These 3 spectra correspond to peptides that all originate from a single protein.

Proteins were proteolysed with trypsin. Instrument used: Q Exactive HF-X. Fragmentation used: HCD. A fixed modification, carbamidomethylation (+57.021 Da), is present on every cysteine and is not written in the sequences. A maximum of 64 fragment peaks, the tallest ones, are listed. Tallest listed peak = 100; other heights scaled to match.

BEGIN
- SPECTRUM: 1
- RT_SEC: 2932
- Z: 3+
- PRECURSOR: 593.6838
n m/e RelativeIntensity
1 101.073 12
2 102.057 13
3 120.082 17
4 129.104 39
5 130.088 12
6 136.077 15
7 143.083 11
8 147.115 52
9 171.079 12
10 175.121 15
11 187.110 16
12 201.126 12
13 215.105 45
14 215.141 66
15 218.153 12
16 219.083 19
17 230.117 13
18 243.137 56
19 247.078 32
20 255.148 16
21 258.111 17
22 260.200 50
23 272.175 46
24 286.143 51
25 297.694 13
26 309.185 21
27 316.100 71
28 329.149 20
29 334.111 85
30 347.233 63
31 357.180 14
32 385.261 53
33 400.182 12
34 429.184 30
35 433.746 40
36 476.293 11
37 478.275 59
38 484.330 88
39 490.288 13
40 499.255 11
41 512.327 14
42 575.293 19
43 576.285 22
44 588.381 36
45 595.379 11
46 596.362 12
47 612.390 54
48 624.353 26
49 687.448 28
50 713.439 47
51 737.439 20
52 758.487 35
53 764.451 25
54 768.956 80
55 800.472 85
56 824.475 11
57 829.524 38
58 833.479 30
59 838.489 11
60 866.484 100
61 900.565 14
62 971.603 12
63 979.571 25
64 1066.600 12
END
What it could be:
1. LEIRPQEISTQVLPR, probability 99%
Interpreted peaks: 866.484 b7, 484.330 y4, 800.472 y7, 768.956 y13^2+, 215.141 a2, 243.137 b2, 612.390 y5, 385.261 y3, 713.439 y6, 272.175 y2, 433.746 b7^2+, 833.479 y14^2+, 979.571 b8, 737.439 b6, 258.111 QE internal, 255.148 y2-NH3, 175.121 y1, 512.327 b4, 490.288 b8^2+, 230.117 TQ internal, 102.057 imm E, 1066.600 b9, 101.073 imm Q, 201.126 IS internal, 838.489 a7, 824.475 y14-H2O^2+
Probable co-eluting peptide: VDAAAAVGTLVAK (2+, m/z 593.35): 147.115 y1, 215.105 b2, 218.153 y2, 286.143 b3, 357.180 b4, 499.255 b6, 588.381 y6, 687.448 y7, 758.487 y8, 829.524 y9, 900.565 y10, 971.603 y11

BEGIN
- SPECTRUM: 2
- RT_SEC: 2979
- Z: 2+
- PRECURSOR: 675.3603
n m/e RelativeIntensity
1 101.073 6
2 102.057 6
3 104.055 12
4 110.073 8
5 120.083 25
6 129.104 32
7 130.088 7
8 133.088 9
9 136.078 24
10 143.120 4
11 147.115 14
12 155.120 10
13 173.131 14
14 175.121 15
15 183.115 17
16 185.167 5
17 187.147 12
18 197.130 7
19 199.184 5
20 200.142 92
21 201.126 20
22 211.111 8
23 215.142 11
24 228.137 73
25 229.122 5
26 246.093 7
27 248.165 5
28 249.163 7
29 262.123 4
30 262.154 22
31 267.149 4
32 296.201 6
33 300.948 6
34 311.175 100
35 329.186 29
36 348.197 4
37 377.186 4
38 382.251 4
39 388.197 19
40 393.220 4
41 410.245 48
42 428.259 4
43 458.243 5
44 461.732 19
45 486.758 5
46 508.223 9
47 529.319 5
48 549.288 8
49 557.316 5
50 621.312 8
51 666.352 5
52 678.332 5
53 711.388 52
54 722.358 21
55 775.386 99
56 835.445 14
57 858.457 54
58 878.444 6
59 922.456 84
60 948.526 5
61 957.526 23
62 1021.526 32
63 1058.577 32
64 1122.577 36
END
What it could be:
1. NLTVFPENM(ox)LR, probability 99%
Interpreted peaks: 311.175 b3-H2O, 775.386 y6, 200.142 a2, 922.456 y7, 228.137 b2, 858.457 y7-CH4SO, 711.388 y6-CH4SO, 410.245 b4-H2O, 1122.577 y9, 1058.577 y9-CH4SO, 1021.526 y8, 329.186 b3, 120.083 imm F, 957.526 y8-CH4SO, 201.126 TV internal, 388.197 y6^2+, 461.732 y7^2+, 183.115 TV-H2O internal, 175.121 y1, 173.131 TV-CO internal, 104.055 imm M, 187.147 LT-CO internal, 215.142 LT internal, 211.111 b2-NH3, 549.288 y4, 197.130 LT-H2O internal, 102.057 imm E, 678.332 y5, 666.352 p-H2O^2+, 557.316 b5-H2O, 348.197 TVF internal, 428.259 b4

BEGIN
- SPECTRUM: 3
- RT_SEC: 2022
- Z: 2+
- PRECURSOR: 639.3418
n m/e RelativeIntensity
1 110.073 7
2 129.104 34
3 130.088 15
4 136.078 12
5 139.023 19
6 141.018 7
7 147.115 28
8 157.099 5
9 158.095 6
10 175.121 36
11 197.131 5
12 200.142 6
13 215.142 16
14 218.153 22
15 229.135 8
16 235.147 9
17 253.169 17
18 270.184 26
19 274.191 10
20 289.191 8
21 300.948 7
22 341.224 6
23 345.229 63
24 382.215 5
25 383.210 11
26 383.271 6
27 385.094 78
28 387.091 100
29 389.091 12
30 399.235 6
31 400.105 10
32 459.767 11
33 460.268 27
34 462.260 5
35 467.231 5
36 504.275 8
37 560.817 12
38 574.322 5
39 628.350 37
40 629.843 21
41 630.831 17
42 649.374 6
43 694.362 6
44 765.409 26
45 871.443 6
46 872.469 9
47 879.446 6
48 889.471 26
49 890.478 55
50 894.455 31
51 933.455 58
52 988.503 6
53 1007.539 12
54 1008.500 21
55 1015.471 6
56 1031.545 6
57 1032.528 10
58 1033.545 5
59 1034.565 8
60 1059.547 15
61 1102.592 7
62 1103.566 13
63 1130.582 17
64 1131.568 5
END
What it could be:
1. IRENASFDVAR, probability 99%
Interpreted peaks: 345.229 y3, 933.455 b8, 175.121 y1, 630.831 p-NH3^2+, 253.169 b2-NH3, 1103.566 b10, 1032.528 b9, 229.135 y2-NH3, 879.446 y8, 694.362 y6, 158.095 y1-NH3, 382.215 b3-NH3, 467.231 b8^2+

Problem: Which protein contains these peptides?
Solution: Adenylosuccinate lyase (purB, A0AAW9K0A9, Carnobacterium maltaromaticum).

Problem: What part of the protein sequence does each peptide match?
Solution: IRENASFDVAR (48-58), LEIRPQEISTQVLPR (202-216), NLTVFPENMLR (333-343).

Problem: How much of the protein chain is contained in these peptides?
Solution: Coverage 9% (37/432 residues).